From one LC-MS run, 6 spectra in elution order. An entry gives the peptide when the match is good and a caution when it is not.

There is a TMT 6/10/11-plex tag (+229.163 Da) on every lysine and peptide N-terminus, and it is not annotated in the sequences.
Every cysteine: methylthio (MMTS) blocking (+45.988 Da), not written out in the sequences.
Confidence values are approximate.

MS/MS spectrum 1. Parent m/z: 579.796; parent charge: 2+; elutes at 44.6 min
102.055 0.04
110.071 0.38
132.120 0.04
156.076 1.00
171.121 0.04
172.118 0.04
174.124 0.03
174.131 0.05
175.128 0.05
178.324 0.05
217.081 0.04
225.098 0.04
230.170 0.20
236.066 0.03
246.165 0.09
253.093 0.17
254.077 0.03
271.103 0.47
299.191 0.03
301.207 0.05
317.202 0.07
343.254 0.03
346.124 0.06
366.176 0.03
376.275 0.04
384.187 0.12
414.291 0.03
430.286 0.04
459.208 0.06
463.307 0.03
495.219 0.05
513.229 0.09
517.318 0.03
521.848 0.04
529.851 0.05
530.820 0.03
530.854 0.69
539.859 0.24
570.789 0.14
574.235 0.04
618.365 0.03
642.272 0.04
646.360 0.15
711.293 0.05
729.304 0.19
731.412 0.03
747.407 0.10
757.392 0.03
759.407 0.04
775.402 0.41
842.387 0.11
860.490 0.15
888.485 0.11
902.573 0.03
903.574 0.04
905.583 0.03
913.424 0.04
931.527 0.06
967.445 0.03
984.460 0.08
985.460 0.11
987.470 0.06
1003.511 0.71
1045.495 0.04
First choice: SISEEIDH
Est. probability: 0.75
Alternatives: none of these (prob. 0.25)
Neutral mass: 1157.577 Da
Labelled peaks:
102.055 0.04 "imm E"
110.071 0.38 "imm H"
132.120 0.04 "unassigned"
156.076 1.00 "y1"
171.121 0.04 "unassigned"
172.118 0.04 "unassigned"
174.124 0.03 "unassigned"
174.131 0.05 "unassigned"
175.128 0.05 "unassigned"
178.324 0.05 "unassigned"
217.081 0.04 "int(SE)"
225.098 0.04 "unassigned"
230.170 0.20 "whole tag"
236.066 0.03 "unassigned"
246.165 0.09 "unassigned"
253.093 0.17 "y2-H2O"
254.077 0.03 "unassigned"
271.103 0.47 "y2"
299.191 0.03 "unassigned"
301.207 0.05 "unassigned"
317.202 0.07 "b1"
343.254 0.03 "unassigned"
346.124 0.06 "int(SEE)"
366.176 0.03 "y3-H2O"
376.275 0.04 "unassigned"
384.187 0.12 "y3"
414.291 0.03 "unassigned"
430.286 0.04 "b2"
459.208 0.06 "int(ISEE)"
463.307 0.03 "unassigned"
495.219 0.05 "y4-H2O"
513.229 0.09 "y4"
517.318 0.03 "b3"
521.848 0.04 "unassigned"
529.851 0.05 "unassigned"
530.820 0.03 "unassigned"
530.854 0.69 "unassigned"
539.859 0.24 "unassigned"
570.789 0.14 "parent-H2O 2+"
574.235 0.04 "unassigned"
618.365 0.03 "a4"
642.272 0.04 "y5"
646.360 0.15 "b4"
711.293 0.05 "y6-H2O"
729.304 0.19 "y6"
731.412 0.03 "unassigned"
747.407 0.10 "a5"
757.392 0.03 "b5-H2O"
759.407 0.04 "unassigned"
775.402 0.41 "b5"
842.387 0.11 "y7"
860.490 0.15 "a6"
888.485 0.11 "b6"
902.573 0.03 "unassigned"
903.574 0.04 "unassigned"
905.583 0.03 "unassigned"
913.424 0.04 "unassigned"
931.527 0.06 "unassigned"
967.445 0.03 "unassigned"
984.460 0.08 "unassigned"
985.460 0.11 "unassigned"
987.470 0.06 "unassigned"
1003.511 0.71 "b7"
1045.495 0.04 "unassigned"

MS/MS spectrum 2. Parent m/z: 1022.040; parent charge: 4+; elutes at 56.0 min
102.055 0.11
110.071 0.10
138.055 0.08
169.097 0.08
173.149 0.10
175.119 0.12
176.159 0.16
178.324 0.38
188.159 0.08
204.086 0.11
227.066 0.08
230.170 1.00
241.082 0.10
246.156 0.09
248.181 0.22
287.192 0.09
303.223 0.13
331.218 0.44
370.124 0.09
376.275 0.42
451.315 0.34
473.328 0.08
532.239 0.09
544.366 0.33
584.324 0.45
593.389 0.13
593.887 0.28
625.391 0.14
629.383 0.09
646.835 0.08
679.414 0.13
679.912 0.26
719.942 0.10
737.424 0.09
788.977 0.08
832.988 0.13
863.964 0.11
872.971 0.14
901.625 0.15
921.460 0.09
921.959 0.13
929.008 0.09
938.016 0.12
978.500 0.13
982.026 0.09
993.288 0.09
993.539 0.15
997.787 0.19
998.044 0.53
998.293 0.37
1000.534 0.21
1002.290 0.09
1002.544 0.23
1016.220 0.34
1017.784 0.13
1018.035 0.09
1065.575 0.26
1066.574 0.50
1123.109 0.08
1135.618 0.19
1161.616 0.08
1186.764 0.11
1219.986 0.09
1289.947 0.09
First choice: TPSS[Phospho]PSKSPASFEIPASTTEADGDGLNKPAK as its M+1 isotope
Est. probability: 0.55
Alternatives: TPS[Phospho]SPSKSPASFEIPASTTEADGDGLNKPAK as its M+1 isotope (prob. 0.15); TPSSPSKS[Phospho]PASFEIPASTTEADGDGLNKPAK as its M+1 isotope (prob. 0.10); none of these (prob. 0.20)
The doubt is over which residue is modified.
Neutral mass: 4084.131 Da (M+1 peak)
Labelled peaks, assuming the first:
102.055 0.11 "imm E"
110.071 0.10 "unassigned"
138.055 0.08 "unassigned"
169.097 0.08 "unassigned"
173.149 0.10 "unassigned"
175.119 0.12 "unassigned"
176.159 0.16 "unassigned"
178.324 0.38 "unassigned"
188.159 0.08 "unassigned"
204.086 0.11 "unassigned"
227.066 0.08 "unassigned"
230.170 1.00 "whole tag"
241.082 0.10 "unassigned"
246.156 0.09 "unassigned"
248.181 0.22 "unassigned"
287.192 0.09 "unassigned"
303.223 0.13 "a1"
331.218 0.44 "b1"
370.124 0.09 "unassigned"
376.275 0.42 "y1"
451.315 0.34 "y4 2+"
473.328 0.08 "unassigned"
532.239 0.09 "int(PASFE)"
544.366 0.33 "y3"
584.324 0.45 "b4-H3PO4"
593.389 0.13 "y7 2+"
593.887 0.28 "y7 2+ isotope"
625.391 0.14 "unassigned"
629.383 0.09 "int(PSKS)"
646.835 0.08 "b8-H2O 2+"
679.414 0.13 "y9 2+"
679.912 0.26 "y9 2+ isotope"
719.942 0.10 "unassigned"
737.424 0.09 "unassigned"
788.977 0.08 "unassigned"
832.988 0.13 "unassigned"
863.964 0.11 "unassigned"
872.971 0.14 "unassigned"
901.625 0.15 "y4"
921.460 0.09 "b13 2+"
921.959 0.13 "b13 2+ isotope"
929.008 0.09 "b14-H3PO4 2+"
938.016 0.12 "y14 2+"
978.500 0.13 "unassigned"
982.026 0.09 "unassigned"
993.288 0.09 "unassigned"
993.539 0.15 "unassigned"
997.787 0.19 "unassigned"
998.044 0.53 "unassigned"
998.293 0.37 "unassigned"
1000.534 0.21 "unassigned"
1002.290 0.09 "unassigned"
1002.544 0.23 "unassigned"
1016.220 0.34 "unassigned"
1017.784 0.13 "unassigned"
1018.035 0.09 "unassigned"
1065.575 0.26 "y17 2+"
1066.574 0.50 "unassigned"
1123.109 0.08 "unassigned"
1135.618 0.19 "unassigned"
1161.616 0.08 "unassigned"
1186.764 0.11 "unassigned"
1219.986 0.09 "unassigned"
1289.947 0.09 "unassigned"

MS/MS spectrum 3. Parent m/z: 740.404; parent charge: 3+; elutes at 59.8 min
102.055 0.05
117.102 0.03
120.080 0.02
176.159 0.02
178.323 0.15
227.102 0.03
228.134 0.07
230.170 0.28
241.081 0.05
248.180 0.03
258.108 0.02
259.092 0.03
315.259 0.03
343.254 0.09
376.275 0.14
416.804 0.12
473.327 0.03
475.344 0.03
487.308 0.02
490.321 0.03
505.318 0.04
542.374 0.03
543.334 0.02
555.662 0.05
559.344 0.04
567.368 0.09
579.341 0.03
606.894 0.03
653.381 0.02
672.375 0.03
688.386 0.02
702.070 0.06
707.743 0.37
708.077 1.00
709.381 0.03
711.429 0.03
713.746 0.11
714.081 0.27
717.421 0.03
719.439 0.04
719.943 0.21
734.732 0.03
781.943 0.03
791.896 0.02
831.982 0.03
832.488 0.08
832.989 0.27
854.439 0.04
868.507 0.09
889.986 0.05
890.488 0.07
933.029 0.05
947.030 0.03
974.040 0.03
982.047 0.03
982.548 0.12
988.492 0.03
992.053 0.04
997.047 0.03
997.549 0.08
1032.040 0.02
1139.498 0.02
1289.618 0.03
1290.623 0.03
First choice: LFS[Phospho]Q[Deamidated]GQDVSDKVK
Est. probability: 0.90
Alternatives: none
Calculated monoisotopic mass: 2218.1855 Da
Neutral mass: 2218.190 Da
Residues whose order the peaks leave open: G5-D7, V8-D10
Labelled peaks:
102.055 0.05 "unassigned"
117.102 0.03 "unassigned"
120.080 0.02 "imm F"
176.159 0.02 "unassigned"
178.323 0.15 "unassigned"
227.102 0.03 "unassigned"
228.134 0.07 "unassigned"
230.170 0.28 "whole tag"
241.081 0.05 "unassigned"
248.180 0.03 "unassigned"
258.108 0.02 "unassigned"
259.092 0.03 "unassigned"
315.259 0.03 "a1"
343.254 0.09 "b1"
376.275 0.14 "y1"
416.804 0.12 "y3 2+"
473.327 0.03 "unassigned"
475.344 0.03 "y2"
487.308 0.02 "unassigned"
490.321 0.03 "b2"
505.318 0.04 "unassigned"
542.374 0.03 "unassigned"
543.334 0.02 "unassigned"
555.662 0.05 "unassigned"
559.344 0.04 "b3-H3PO4"
567.368 0.09 "y6 2+"
579.341 0.03 "unassigned"
606.894 0.03 "unassigned"
653.381 0.02 "unassigned"
672.375 0.03 "unassigned"
688.386 0.02 "b4-H3PO4"
702.070 0.06 "unassigned"
707.743 0.37 "parent-H3PO4 3+"
708.077 1.00 "unassigned"
709.381 0.03 "unassigned"
711.429 0.03 "unassigned"
713.746 0.11 "unassigned"
714.081 0.27 "unassigned"
717.421 0.03 "y9 2+"
719.439 0.04 "unassigned"
719.943 0.21 "unassigned"
734.732 0.03 "parent-NH3 3+"
781.943 0.03 "y10 2+"
791.896 0.02 "unassigned"
831.982 0.03 "unassigned"
832.488 0.08 "unassigned"
832.989 0.27 "unassigned"
854.439 0.04 "unassigned"
868.507 0.09 "unassigned"
889.986 0.05 "y12-H3PO4 2+"
890.488 0.07 "y12-H3PO4 2+ isotope"
933.029 0.05 "unassigned"
947.030 0.03 "unassigned"
974.040 0.03 "unassigned"
982.047 0.03 "unassigned"
982.548 0.12 "unassigned"
988.492 0.03 "b7-H3PO4"
992.053 0.04 "unassigned"
997.047 0.03 "unassigned"
997.549 0.08 "unassigned"
1032.040 0.02 "unassigned"
1139.498 0.02 "unassigned"
1289.618 0.03 "b10-H3PO4"
1290.623 0.03 "b10-H3PO4 isotope"

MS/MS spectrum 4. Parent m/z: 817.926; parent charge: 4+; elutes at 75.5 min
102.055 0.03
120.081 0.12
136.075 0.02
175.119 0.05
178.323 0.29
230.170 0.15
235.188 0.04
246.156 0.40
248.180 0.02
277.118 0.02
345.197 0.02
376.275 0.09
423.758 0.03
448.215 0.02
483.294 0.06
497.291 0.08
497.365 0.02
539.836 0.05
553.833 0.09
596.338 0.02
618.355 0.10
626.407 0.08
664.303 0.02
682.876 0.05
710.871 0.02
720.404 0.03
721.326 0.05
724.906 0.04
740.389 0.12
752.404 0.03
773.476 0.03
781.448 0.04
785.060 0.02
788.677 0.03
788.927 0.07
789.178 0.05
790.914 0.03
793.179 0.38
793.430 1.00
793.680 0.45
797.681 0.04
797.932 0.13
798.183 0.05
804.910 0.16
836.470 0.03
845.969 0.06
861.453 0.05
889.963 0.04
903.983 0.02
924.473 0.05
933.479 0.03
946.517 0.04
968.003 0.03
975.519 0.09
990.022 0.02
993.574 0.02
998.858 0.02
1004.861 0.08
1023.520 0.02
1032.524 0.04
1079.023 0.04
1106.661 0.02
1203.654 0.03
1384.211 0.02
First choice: DKSGFIEEDELGSILKGFS[Phospho]SDAR as its M+1 isotope
Est. probability: 0.90
Alternatives: DKSGFIEEDELGSILKGFSS[Phospho]DAR as its M+1 isotope (prob. 0.05)
The doubt is over which residue is modified.
Calculated monoisotopic mass: 3266.6680 Da
Neutral mass: 3267.675 Da (M+1 peak)
Residues whose order the peaks leave open: K2-G4, L15-S19, S20-D21
Labelled peaks, assuming the first:
102.055 0.03 "imm E"
120.081 0.12 "imm F"
136.075 0.02 "unassigned"
175.119 0.05 "y1"
178.323 0.29 "unassigned"
230.170 0.15 "whole tag"
235.188 0.04 "unassigned"
246.156 0.40 "y2"
248.180 0.02 "unassigned"
277.118 0.02 "unassigned"
345.197 0.02 "b1"
376.275 0.09 "unassigned"
423.758 0.03 "b4 2+"
448.215 0.02 "y4"
483.294 0.06 "unassigned"
497.291 0.08 "b5 2+"
497.365 0.02 "unassigned"
539.836 0.05 "unassigned"
553.833 0.09 "b6 2+"
596.338 0.02 "y9-H3PO4 2+"
618.355 0.10 "b7 2+"
626.407 0.08 "unassigned"
664.303 0.02 "y6-H3PO4"
682.876 0.05 "b8 2+"
710.871 0.02 "unassigned"
720.404 0.03 "unassigned"
721.326 0.05 "y7-H3PO4"
724.906 0.04 "y12-H3PO4 2+"
740.389 0.12 "b9 2+"
752.404 0.03 "unassigned"
773.476 0.03 "unassigned"
781.448 0.04 "y13-H3PO4 2+"
785.060 0.02 "unassigned"
788.677 0.03 "unassigned"
788.927 0.07 "unassigned"
789.178 0.05 "unassigned"
790.914 0.03 "unassigned"
793.179 0.38 "parent-H3PO4 4+"
793.430 1.00 "parent-H3PO4 4+ isotope"
793.680 0.45 "parent-H3PO4 4+ 2nd isotope"
797.681 0.04 "unassigned"
797.932 0.13 "unassigned"
798.183 0.05 "unassigned"
804.910 0.16 "b10 2+"
836.470 0.03 "unassigned"
845.969 0.06 "y14-H3PO4 2+"
861.453 0.05 "b11 2+"
889.963 0.04 "b12 2+"
903.983 0.02 "unassigned"
924.473 0.05 "b13-H2O 2+"
933.479 0.03 "b13 2+"
946.517 0.04 "unassigned"
968.003 0.03 "y16-H3PO4 2+"
975.519 0.09 "unassigned"
990.022 0.02 "b14 2+"
993.574 0.02 "b5"
998.858 0.02 "unassigned"
1004.861 0.08 "unassigned"
1023.520 0.02 "unassigned"
1032.524 0.04 "y17-H3PO4 2+"
1079.023 0.04 "unassigned"
1106.661 0.02 "b6"
1203.654 0.03 "unassigned"
1384.211 0.02 "unassigned"

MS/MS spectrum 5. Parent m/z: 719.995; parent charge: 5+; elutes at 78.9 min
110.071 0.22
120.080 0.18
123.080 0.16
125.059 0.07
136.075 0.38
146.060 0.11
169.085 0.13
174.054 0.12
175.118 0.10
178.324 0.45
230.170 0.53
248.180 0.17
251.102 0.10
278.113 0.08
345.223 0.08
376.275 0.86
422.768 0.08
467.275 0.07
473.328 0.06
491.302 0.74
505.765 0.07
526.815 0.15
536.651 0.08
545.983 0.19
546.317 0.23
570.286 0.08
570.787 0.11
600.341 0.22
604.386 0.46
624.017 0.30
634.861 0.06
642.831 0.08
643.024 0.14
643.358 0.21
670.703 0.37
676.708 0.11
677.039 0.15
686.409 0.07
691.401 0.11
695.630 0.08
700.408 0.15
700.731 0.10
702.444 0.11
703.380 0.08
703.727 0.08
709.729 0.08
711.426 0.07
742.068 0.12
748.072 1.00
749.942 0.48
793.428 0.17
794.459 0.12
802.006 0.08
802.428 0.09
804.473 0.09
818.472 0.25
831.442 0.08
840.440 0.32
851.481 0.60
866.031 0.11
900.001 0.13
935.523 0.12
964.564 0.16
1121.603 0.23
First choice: GKAEAHFSLVHYAGTVDYNIIGW[Trp->Kynurenin]LDK
Est. probability: 0.90
Alternatives: none
Calculated monoisotopic mass: 3594.9443 Da
Neutral mass: 3594.939 Da
Residues whose order the peaks leave open: G1-E4, A5-H6, F7-L9
Labelled peaks:
110.071 0.22 "imm H"
120.080 0.18 "imm F"
123.080 0.16 "unassigned"
125.059 0.07 "unassigned"
136.075 0.38 "imm Y"
146.060 0.11 "unassigned"
169.085 0.13 "unassigned"
174.054 0.12 "unassigned"
175.118 0.10 "unassigned"
178.324 0.45 "unassigned"
230.170 0.53 "whole tag"
248.180 0.17 "unassigned"
251.102 0.10 "unassigned"
278.113 0.08 "int(YN)"
345.223 0.08 "unassigned"
376.275 0.86 "y1"
422.768 0.08 "b4 2+"
467.275 0.07 "b9 3+"
473.328 0.06 "unassigned"
491.302 0.74 "y2"
505.765 0.07 "unassigned"
526.815 0.15 "b6 2+"
536.651 0.08 "unassigned"
545.983 0.19 "b11 3+"
546.317 0.23 "b11 3+ isotope"
570.286 0.08 "unassigned"
570.787 0.11 "unassigned"
600.341 0.22 "unassigned"
604.386 0.46 "y3"
624.017 0.30 "b13 3+"
634.861 0.06 "b8-H2O 2+"
642.831 0.08 "unassigned"
643.024 0.14 "b14 3+"
643.358 0.21 "b14 3+ isotope"
670.703 0.37 "unassigned"
676.708 0.11 "b15 3+"
677.039 0.15 "b15 3+ isotope"
686.409 0.07 "unassigned"
691.401 0.11 "b9-H2O 2+"
695.630 0.08 "unassigned"
700.408 0.15 "b9 2+"
700.731 0.10 "unassigned"
702.444 0.11 "unassigned"
703.380 0.08 "unassigned"
703.727 0.08 "unassigned"
709.729 0.08 "b16 3+"
711.426 0.07 "unassigned"
742.068 0.12 "unassigned"
748.072 1.00 "b17 3+"
749.942 0.48 "b10 2+"
793.428 0.17 "unassigned"
794.459 0.12 "y4"
802.006 0.08 "unassigned"
802.428 0.09 "b18 3+"
804.473 0.09 "unassigned"
818.472 0.25 "b11 2+"
831.442 0.08 "unassigned"
840.440 0.32 "b19 3+"
851.481 0.60 "y5"
866.031 0.11 "unassigned"
900.001 0.13 "b12 2+"
935.523 0.12 "b13 2+"
964.564 0.16 "y6"
1121.603 0.23 "b17 2+"

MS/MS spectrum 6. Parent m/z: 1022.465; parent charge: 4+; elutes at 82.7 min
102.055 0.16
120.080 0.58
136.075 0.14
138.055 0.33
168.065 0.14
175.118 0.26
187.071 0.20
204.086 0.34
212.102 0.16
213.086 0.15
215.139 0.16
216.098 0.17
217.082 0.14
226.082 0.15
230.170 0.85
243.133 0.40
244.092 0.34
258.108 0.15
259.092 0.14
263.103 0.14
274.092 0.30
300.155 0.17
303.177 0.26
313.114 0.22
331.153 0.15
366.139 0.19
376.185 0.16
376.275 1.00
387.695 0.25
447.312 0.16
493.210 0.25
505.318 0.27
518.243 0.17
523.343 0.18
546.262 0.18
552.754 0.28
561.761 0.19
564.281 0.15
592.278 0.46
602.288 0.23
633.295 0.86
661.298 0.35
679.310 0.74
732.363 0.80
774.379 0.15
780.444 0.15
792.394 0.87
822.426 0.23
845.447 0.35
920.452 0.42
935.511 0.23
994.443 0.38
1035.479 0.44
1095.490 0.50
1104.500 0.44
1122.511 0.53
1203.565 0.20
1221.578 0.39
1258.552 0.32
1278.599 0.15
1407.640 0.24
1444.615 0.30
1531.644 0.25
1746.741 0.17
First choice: CNVSLQDSVGELELFDVDTSQSGEYTCIVSNEAGR as its M+1 isotope
Est. probability: 0.98
Alternatives: none
Calculated monoisotopic mass: 4084.8213 Da
Neutral mass: 4085.831 Da (M+1 peak)
Residues whose order the peaks leave open: C1-N2, L12-T19, S20-Q21, G23-E24, N31-E32, A33-G34
Labelled peaks:
102.055 0.16 "imm E"
120.080 0.58 "imm F"
136.075 0.14 "imm Y"
138.055 0.33 "unassigned"
168.065 0.14 "unassigned"
175.118 0.26 "y1"
187.071 0.20 "int(GE)"
204.086 0.34 "unassigned"
212.102 0.16 "unassigned"
213.086 0.15 "unassigned"
215.139 0.16 "int(EL-CO)"
216.098 0.17 "int(SQ)"
217.082 0.14 "int(DT)"
226.082 0.15 "unassigned"
230.170 0.85 "whole tag"
243.133 0.40 "int(EL)"
244.092 0.34 "int(QD)"
258.108 0.15 "int(EAG)"
259.092 0.14 "unassigned"
263.103 0.14 "int(FD)"
274.092 0.30 "unassigned"
300.155 0.17 "int(GEL)"
303.177 0.26 "y3"
313.114 0.22 "unassigned"
331.153 0.15 "unassigned"
366.139 0.19 "unassigned"
376.185 0.16 "int(LFD)"
376.275 1.00 "unassigned"
387.695 0.25 "unassigned"
447.312 0.16 "unassigned"
493.210 0.25 "b2"
505.318 0.27 "unassigned"
518.243 0.17 "unassigned"
523.343 0.18 "unassigned"
546.262 0.18 "y5"
552.754 0.28 "unassigned"
561.761 0.19 "unassigned"
564.281 0.15 "a3"
592.278 0.46 "b3"
602.288 0.23 "unassigned"
633.295 0.86 "y6"
661.298 0.35 "b4-H2O"
679.310 0.74 "b4"
732.363 0.80 "y7"
774.379 0.15 "b5-H2O"
780.444 0.15 "unassigned"
792.394 0.87 "b5"
822.426 0.23 "unassigned"
845.447 0.35 "y8"
920.452 0.42 "b6"
935.511 0.23 "unassigned"
994.443 0.38 "y9"
1035.479 0.44 "b7"
1095.490 0.50 "y10"
1104.500 0.44 "b8-H2O"
1122.511 0.53 "b8"
1203.565 0.20 "b9-H2O"
1221.578 0.39 "b9"
1258.552 0.32 "y11"
1278.599 0.15 "b10"
1407.640 0.24 "b11"
1444.615 0.30 "y13"
1531.644 0.25 "y14"
1746.741 0.17 "y16"

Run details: The biological source of the sample is Mus musculus. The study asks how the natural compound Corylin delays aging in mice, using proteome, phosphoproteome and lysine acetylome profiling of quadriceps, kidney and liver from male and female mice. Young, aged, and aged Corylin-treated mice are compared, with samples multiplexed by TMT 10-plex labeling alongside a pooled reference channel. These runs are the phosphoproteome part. Recorded for this sample: strain: C57BL/6J; material: quadriceps muscle; extract: TiO2 phosphopeptide enrichment (acetyl-lysine flow-through); sex: female; mixed groups: young, aged, aged + Corylin, pooled reference. Cleavage enzyme: trypsin. Measurements were performed with Orbitrap Fusion Lumos as the instrument.